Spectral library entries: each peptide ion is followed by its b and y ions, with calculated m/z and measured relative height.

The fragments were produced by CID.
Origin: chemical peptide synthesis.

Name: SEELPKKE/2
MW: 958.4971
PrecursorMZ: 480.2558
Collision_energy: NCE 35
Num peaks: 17
148.060 5 y1
217.082 55 b2
276.155 23 y2
307.697 3 y5++
346.124 67 b3
372.219 39 y6++
404.250 9 y3
406.729 7 b7++
436.740 17 y7++
459.209 26 b4
501.303 100 y4
556.261 4 b5
614.387 50 y5
684.356 5 b6
743.430 64 y6
812.451 17 b7
872.472 1 y7

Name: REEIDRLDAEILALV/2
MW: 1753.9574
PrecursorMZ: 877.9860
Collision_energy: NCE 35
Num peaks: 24
286.151 3 b2
415.292 9 y4
456.749 3 b7++
514.262 69 b8++
528.376 6 y5
549.781 5 b9++
614.302 42 b10++
643.305 72 b5
657.418 5 y6
670.844 28 b11++
727.386 50 b12++
728.455 6 y7
735.414 1 y13++
762.904 100 b13++
799.406 7 b6
799.935 1 y14++
819.446 66 b14++
912.490 3 b7
1027.517 35 b8
1112.667 68 y10
1227.694 4 y11
1340.778 9 y12
1469.821 3 y13
1598.864 3 y14

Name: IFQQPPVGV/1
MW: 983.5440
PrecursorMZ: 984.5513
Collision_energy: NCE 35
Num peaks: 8
371.229 5 y4
468.282 100 y5
517.277 3 b4
596.340 7 y6
614.330 3 b5
724.399 4 y7
810.451 34 b7
867.472 16 b8

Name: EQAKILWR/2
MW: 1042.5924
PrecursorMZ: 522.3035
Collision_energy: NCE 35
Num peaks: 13
175.119 20 y1
361.198 30 y2
393.753 20 y6++
435.248 10 b7++
457.241 30 b4
457.782 10 y7++
474.282 100 y3
570.325 10 b5
587.366 90 y4
683.409 10 b6
715.461 30 y5
786.498 60 y6
869.488 10 b7

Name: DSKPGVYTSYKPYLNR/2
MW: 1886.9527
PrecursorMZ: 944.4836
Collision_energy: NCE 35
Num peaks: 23
565.309 1 y4
584.304 2 b6
652.835 3 y10++
662.362 32 y5
702.370 1 y11++
730.880 2 y12++
747.367 2 b7
779.407 100 y13++
790.457 11 y6
843.454 14 y14++
848.415 1 b8
886.970 87 y15++
935.447 10 b9
953.520 6 y7
1040.552 10 y8
1098.510 3 b10
1141.600 16 y9
1226.605 13 b11
1304.663 26 y10
1403.732 2 y11
1460.753 3 y12
1557.806 26 y13
1713.848 1 b15

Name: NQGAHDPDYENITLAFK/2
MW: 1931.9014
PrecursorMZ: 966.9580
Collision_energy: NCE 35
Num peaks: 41
294.181 4 y2
300.130 3 b3
365.218 7 y3
371.167 3 b4
478.302 5 y4
508.226 10 b5
579.350 12 y5
607.309 6 y10++
621.245 4 b11++
623.253 40 b6
655.835 2 y11++
677.787 5 b12++
692.434 4 y6
713.348 3 y12++
720.306 4 b7
728.310 6 b13++
781.878 10 y13++
784.852 3 b14++
806.477 9 y7
817.396 7 y14++
820.371 8 b15++
835.333 12 b8
845.907 27 y15++
893.905 3 b16++
909.936 1 y16++
935.520 11 y8
998.396 3 b9
1098.583 18 y9
1127.439 8 b10
1213.610 3 y10
1241.482 4 b11
1310.663 100 y11
1354.566 9 b12
1425.690 28 y12
1455.614 3 b13
1562.749 13 y13
1568.698 7 b14
1633.786 1 y14
1639.735 8 b15
1690.807 2 y15
1786.803 2 b16

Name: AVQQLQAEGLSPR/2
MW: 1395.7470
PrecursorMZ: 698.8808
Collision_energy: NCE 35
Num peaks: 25
272.172 36 y2
299.171 5 b3
329.680 3 y6++
359.204 73 y3
427.230 9 b4
429.227 2 y8++
472.288 10 y4
485.769 2 y9++
529.309 38 y5
540.314 18 b5
549.799 5 y10++
613.828 3 y11++
658.352 29 y6
663.362 17 y12++
668.373 17 b6
729.389 32 y7
739.410 13 b7
857.448 35 y8
868.452 24 b8
925.474 9 b9
970.532 38 y9
1038.558 100 b10
1098.590 13 y10
1125.590 50 b11
1222.643 4 b12

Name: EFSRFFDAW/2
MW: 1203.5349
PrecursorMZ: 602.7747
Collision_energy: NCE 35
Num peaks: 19
205.097 70 y1
276.134 13 y2
277.118 7 b2
334.164 7 b5++
364.150 2 b3
391.161 13 y3
407.698 2 b6++
421.203 6 y6++
465.211 71 b7++
500.730 79 b8++
520.251 12 b4
538.230 8 y4
667.320 2 b5
685.298 5 y5
814.388 13 b6
841.399 6 y6
928.431 8 y7
929.415 12 b7
1000.452 100 b8

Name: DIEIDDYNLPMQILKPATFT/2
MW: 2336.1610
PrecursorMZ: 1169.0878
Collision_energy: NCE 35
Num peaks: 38
358.161 3 b3
439.219 1 y4
471.245 4 b4
536.271 54 y5
586.272 2 b5
664.366 42 y6
680.389 2 y12++
701.299 3 b6
777.451 16 y7
818.942 1 y14++
864.362 9 b7
876.455 1 y15++
890.535 18 y8
901.456 1 b15++
933.969 4 y16++
949.982 3 b16++
978.405 13 b8
985.501 4 b17++
990.511 22 y17++
1018.593 7 y9
1036.024 5 b18++
1055.032 10 y18++
1091.489 75 b9
1109.559 27 b19++
1111.574 7 y19++
1149.634 3 y10
1246.686 100 y11
1319.582 5 b11
1359.771 15 y12
1447.641 10 b12
1473.813 10 y13
1560.725 14 b13
1636.877 6 y14
1673.809 26 b14
1751.904 3 y15
1801.904 37 b15
1866.931 9 y16
1969.994 1 b17

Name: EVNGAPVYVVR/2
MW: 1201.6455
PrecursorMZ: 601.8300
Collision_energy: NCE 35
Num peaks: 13
229.118 2 b2
274.187 4 y2
343.161 1 b3
366.724 3 y6++
373.256 5 y3
471.220 12 b5
487.775 4 y9++
536.319 6 y4
537.309 2 y10++
732.440 100 y6
803.477 4 y7
860.499 6 y8
974.542 10 y9

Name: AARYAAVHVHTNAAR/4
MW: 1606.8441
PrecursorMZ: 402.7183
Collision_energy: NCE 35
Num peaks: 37
143.081 2 b2
175.119 6 y1
216.122 6 y4++
246.156 10 y2
267.145 17 b5++
280.821 2 b8+++
299.183 4 b3
302.664 46 b6++
317.193 32 y3
335.518 24 y9+++
352.198 4 b7++
359.197 17 y10+++
384.709 30 y7++
393.212 6 b11+++
420.727 23 b8++
431.236 63 y4
453.239 100 y8++
454.906 12 b13+++
462.246 5 b4
478.585 3 b14+++
489.264 14 y13+++
502.773 30 y9++
512.943 25 y14+++
532.284 11 y5
533.283 23 b5
538.791 64 b10++
573.810 2 y11++
589.315 3 b11++
604.320 68 b6
646.336 3 b12++
655.342 2 y12++
669.343 15 y6
703.389 29 b7
768.411 4 y7
768.911 2 y14++
840.448 1 b8
939.516 7 b9

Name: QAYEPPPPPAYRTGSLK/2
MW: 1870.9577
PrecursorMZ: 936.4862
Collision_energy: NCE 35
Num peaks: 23
363.166 2 b3
492.209 4 b4
496.780 1 y9++
545.306 4 y10++
593.833 23 y11++
642.359 9 y12++
661.399 1 y6
686.314 2 b6
690.885 100 y13++
755.407 3 y14++
824.462 2 y7
836.938 6 y15++
863.433 6 b16++
872.457 4 y16++
895.500 3 y8
992.552 4 y9
1048.510 1 b10
1089.605 6 y10
1186.658 11 y11
1283.711 12 y12
1380.763 34 y13
1509.806 1 y14
1672.869 1 y15

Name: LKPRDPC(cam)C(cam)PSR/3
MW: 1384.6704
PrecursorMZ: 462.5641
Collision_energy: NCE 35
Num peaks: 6
242.186 5 b2
305.687 2 b5++
388.663 17 y6++
572.753 100 y9++
610.367 7 b5
776.318 2 y6

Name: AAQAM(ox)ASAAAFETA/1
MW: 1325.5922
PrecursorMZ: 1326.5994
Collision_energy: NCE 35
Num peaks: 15
489.213 2 b5
560.250 2 b6
647.282 6 b7
718.319 26 b8
767.357 4 y8
789.356 40 b9
838.394 5 y9
860.393 69 b10
985.430 4 y10
1007.461 79 b11
1056.467 4 y11
1136.504 99 b12
1184.525 7 y12
1237.552 100 b13
1255.562 6 y13